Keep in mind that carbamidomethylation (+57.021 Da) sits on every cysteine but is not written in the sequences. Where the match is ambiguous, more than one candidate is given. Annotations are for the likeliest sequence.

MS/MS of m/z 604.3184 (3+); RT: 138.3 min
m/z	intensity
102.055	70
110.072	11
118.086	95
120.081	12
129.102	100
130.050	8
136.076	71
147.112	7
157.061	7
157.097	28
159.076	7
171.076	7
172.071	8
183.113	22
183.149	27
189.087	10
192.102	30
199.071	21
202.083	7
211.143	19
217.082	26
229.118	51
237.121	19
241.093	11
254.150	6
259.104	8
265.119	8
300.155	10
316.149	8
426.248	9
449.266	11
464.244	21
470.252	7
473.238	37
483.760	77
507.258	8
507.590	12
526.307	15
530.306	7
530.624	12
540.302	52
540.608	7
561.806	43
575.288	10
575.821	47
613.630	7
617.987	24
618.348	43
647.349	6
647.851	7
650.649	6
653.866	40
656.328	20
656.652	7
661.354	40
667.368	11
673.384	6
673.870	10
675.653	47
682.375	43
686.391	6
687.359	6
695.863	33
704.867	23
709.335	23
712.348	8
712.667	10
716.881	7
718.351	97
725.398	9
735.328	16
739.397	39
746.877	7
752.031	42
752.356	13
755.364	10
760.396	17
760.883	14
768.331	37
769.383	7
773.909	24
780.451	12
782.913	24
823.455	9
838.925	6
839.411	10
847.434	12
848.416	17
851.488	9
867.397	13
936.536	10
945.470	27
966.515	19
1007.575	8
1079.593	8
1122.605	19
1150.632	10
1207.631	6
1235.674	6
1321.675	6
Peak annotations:
129.102  a2
118.086  y1
136.076  immonium Y
102.055  immonium E
229.118  y2-H2O
682.375  b13++
561.806  b10++
618.348  b11++
653.866  b12++
739.397  b14++
157.097  b2
773.909  b15-H2O++
782.913  b15++
1122.605  b10
780.451  internal-PLYRHI
847.434  b16++
667.368  internal-PLYRH
110.072  immonium H
241.093  internal-GNS-H2O
300.155  internal-IAD
673.870  b13-NH3++
936.536  b8
823.455  b7
259.104  internal-GNS
1007.575  b9
316.149  y3-H2O
530.306  internal-PLYR
1235.674  b11
254.150  b3
686.391  b6
838.925  b16-NH3++
Rank 1: GVPLYRHIADLAGNSEV
Conf.: 99%
Elemental formula: C80H127N23O25 | Explained intensity: 40% | Cleavages seen: 13 of 16 | Protein match: Alpha-enolase (ENO1, P06733) | Residues: 127-143 | Protein's organism: Homo sapiens | Neutral mass: 1809.933 Da | Termini: one end was not made by the enzyme | Order not shown by the fragments: G1-V2, L4-R6

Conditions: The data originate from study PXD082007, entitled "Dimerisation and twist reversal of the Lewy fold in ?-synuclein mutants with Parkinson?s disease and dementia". Material from Homo sapiens was analysed. Sarkosyl-insoluble pellets dissolved in hexafluoroisopropanol, dried, reduced/alkylated in urea, digested with Lys-C then trypsin, desalted on C18/Poros R3 stage tips; label-free LC-MS/MS on Q Exactive Plus Orbitrap. The sample: material: brain; extract: sarkosyl-insoluble fraction; method: label-free LC-MS/MS, Q Exactive Plus. Protein cleavage by trypsin. How were the ions fragmented? By HCD.